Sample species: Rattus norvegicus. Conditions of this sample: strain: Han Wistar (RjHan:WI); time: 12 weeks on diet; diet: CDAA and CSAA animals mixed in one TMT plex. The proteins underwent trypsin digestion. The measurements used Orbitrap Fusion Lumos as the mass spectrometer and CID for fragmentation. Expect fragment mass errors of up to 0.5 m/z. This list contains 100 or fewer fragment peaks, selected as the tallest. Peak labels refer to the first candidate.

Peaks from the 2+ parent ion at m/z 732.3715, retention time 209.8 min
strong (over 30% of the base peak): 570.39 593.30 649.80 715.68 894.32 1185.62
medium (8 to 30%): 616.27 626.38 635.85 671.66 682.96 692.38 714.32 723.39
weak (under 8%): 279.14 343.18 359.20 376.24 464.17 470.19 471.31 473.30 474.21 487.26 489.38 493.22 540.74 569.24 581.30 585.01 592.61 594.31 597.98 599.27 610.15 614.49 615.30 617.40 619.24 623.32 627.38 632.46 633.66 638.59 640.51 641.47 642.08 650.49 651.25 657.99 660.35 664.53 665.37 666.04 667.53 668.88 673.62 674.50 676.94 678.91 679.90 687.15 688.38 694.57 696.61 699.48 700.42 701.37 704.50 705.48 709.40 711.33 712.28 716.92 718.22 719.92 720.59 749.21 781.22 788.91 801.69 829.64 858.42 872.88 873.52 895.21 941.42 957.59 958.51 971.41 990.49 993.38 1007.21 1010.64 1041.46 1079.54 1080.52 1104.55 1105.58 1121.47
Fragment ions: {"y2": 279.14, "y7": 894.32, "y8": 993.38, "b2": 471.31, "b3": 570.39, "b6": 941.42, "b8": 1185.62, "y9-NH3": 1104.55, "b4-NH3": 650.49, "precursor-H2O^2": 723.39, "y7 iso1": 895.21}
Peptide call: (+229.16)-IQVPNC(+57.02)DEIF (99%)
Modifications: a TMT 6/10/11-plex tag on the N-terminus and carbamidomethylation on C6
Elemental formula: C62[13C]4H103N14[15N]O20S
Backbone bonds with an ion: 4 of 9
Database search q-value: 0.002
Source protein: Coatomer subunit alpha (Copa, G3V6T1)
Location: 451-460
Neutral mass: 1462.728 Da
Cleavage: one end was not made by the enzyme